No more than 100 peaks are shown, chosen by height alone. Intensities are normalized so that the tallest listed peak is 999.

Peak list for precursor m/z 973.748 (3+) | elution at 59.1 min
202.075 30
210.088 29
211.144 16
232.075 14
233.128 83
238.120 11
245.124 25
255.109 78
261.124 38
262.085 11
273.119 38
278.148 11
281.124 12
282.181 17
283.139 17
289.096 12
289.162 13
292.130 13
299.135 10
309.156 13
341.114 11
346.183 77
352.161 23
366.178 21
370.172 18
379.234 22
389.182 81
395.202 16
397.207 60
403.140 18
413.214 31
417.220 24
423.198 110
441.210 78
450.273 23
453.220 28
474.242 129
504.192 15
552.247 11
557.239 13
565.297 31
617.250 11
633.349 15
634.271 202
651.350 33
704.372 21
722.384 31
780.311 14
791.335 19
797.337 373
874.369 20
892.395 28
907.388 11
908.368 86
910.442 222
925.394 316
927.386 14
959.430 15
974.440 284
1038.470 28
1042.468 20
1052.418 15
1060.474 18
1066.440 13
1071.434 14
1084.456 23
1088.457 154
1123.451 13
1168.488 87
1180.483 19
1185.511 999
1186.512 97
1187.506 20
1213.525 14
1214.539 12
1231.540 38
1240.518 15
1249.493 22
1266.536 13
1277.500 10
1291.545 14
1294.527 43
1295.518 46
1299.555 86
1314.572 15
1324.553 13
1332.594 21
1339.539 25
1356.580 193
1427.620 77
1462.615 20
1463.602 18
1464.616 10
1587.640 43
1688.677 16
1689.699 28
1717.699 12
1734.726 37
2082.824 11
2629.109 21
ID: GGSAPAPLADC(cam)SFTC(cam)AGNPYQYC(cam)GAGNR
Estimated probability: 99%
Matched intensity: 77%
Protein: Uncharacterized protein (SMACR_02523, A0A8S8ZLI7)
Protein positions: 788-815
Precursor neutral mass: 2918.222 Da
Order not fixed by the main ion series: G1-A4, P7-L8, C11-F13, N27-R28
Assigned peaks: internal PL (211.14), internal C(cam)A (232.08), internal PY-CO (233.13), a4 (245.12), b4-H2O (255.11), internal PY (261.12), internal TC(cam) (262.09), b4 (273.12), internal APL (282.18), internal C(cam)AG (289.10), y2 (289.16), internal YQ (292.13), y3 (346.18), b5-H2O (352.16), b5 (370.17), internal PAPL (379.23), internal PYQ (389.18), internal PLAD (397.21), internal C(cam)AGN (403.14), a6 (413.21), y4 (417.22), b6-H2O (423.20), b6 (441.21), internal PAPLA (450.27), y5 (474.24), internal PYQY (552.25), internal PLADC(cam) (557.24), internal PAPLAD (565.30), y6-NH3 (617.25), y6 (634.27), b8 (651.35), b9-H2O (704.37), b9 (722.38), y7-NH3 (780.31), y7 (797.34), y8-NH3 (908.37), y8 (925.39), y9-NH3 (1071.43), y9 (1088.46), y10-NH3 (1168.49), y10 (1185.51), y10+i (1186.51), y10+2i (1187.51), b13-H2O (1213.53), b13-H2O+i (1214.54), b13 (1231.54), y23-H2O²⁺ (1266.54), y11 (1299.56), b14-H2O (1314.57), b14 (1332.59), y12-NH3 (1339.54), y12 (1356.58), y13 (1427.62), y14 (1587.64), y15 (1688.68), b18-NH3 (1717.70), b18 (1734.73), y18 (2082.82), y24-H2O (2629.11)

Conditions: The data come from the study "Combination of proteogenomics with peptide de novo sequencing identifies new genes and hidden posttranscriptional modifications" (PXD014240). Sample species: Sordaria macrospora. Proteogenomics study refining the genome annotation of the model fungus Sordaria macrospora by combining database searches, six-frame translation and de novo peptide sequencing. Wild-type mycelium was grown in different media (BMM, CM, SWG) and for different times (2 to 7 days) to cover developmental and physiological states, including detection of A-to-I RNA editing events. Recorded for this sample: strain: R19027 (wild type); genotype: wild type; genome: PRJNA391581; material: mycelium; time: 7 days; medium: BMM liquid medium; method: trypsin digestion, pH 8. The digesting enzyme was trypsin.